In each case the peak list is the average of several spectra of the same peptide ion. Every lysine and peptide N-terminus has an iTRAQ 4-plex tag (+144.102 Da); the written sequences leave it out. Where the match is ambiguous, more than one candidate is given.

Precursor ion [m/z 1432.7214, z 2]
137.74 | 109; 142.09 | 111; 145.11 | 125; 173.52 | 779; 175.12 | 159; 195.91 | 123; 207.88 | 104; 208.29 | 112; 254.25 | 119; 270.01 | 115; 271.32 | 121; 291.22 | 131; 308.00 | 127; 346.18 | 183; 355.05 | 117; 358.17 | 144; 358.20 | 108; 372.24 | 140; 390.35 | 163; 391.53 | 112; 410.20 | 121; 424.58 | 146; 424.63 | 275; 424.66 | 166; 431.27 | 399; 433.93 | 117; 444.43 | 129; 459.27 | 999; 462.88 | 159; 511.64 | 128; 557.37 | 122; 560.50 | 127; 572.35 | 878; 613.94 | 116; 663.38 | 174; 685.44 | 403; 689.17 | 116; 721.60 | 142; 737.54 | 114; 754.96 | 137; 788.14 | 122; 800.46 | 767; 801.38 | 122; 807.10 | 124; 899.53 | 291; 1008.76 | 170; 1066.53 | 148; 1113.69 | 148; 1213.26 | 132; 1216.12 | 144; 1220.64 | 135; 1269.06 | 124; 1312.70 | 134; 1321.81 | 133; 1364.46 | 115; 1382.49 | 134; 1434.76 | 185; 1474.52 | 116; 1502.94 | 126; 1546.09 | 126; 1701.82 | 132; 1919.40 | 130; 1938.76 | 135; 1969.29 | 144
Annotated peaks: 175.12 (y1 +R), 663.38 (y5), 346.18 (b2 +SN), 459.27 (b3 +L), 572.35 (b4 +I), 685.44 (b5 +I), 800.46 (b6 +D), 899.53 (b7 +V), 431.27 (a3), 145.11 (whole tag)
Rank 1: SNLIIDVLQEPSLEEDM(+15.99)DFVLER (90%)
Mods: oxidation on M17; Formula: C122[13C]3H202N29[15N]O44S; Calculated monoisotopic mass: 2863.4283 Da

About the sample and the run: Origin (species): Plasmodium falciparum. The technique used to fragment the peptides was HCD.